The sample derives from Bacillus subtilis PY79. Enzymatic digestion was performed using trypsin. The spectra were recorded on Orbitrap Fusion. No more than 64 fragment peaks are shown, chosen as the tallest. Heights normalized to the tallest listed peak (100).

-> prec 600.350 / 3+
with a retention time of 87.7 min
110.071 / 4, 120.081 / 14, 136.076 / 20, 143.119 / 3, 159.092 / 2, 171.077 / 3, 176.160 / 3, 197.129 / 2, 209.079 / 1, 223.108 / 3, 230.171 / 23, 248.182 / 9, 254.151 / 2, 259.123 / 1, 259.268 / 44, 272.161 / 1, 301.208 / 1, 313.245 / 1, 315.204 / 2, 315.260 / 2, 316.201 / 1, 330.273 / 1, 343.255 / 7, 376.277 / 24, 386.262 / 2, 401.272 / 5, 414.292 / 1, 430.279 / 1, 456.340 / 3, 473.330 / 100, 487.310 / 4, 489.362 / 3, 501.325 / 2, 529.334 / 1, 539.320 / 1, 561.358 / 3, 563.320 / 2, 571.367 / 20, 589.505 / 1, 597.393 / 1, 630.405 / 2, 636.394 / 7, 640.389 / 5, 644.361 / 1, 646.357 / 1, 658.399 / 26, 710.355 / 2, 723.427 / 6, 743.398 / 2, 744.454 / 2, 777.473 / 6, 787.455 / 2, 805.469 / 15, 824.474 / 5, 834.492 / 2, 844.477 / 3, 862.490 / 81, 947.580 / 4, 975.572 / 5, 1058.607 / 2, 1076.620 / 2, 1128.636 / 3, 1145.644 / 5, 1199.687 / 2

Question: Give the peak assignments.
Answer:
376.277,y1
473.330,y2
636.394,y3
723.427,y4
824.474,y5
343.255,b1
456.340,b2
571.367,b3
658.399,b4
805.469,b5
862.490,b6
975.572,b7
1076.620,b8
640.389,b4-H2O
787.455,b5-H2O
844.477,b6-H2O
1058.607,b8-H2O
1145.644,b9-H2O
315.260,a1
630.405,a4
777.473,a5
834.492,a6
947.580,a7
254.151,int(GIT-H2O)
272.161,int(GIT)
120.081,imm(F)
136.076,imm(Y)
230.171,cleaved tag

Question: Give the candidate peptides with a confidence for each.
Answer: {"(tmt)-LLDSFGITSYPK(tmt)": "99%"}

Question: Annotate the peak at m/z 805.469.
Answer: m/z 805.469 is identified as b5, representing the first 5 residues (LLDSF), charge 1+.

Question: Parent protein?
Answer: Bifunctional non-homologous end joining protein LigD (ligd, O34398), residues 461 to 472.

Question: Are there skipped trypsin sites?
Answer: Missed cleavages: none.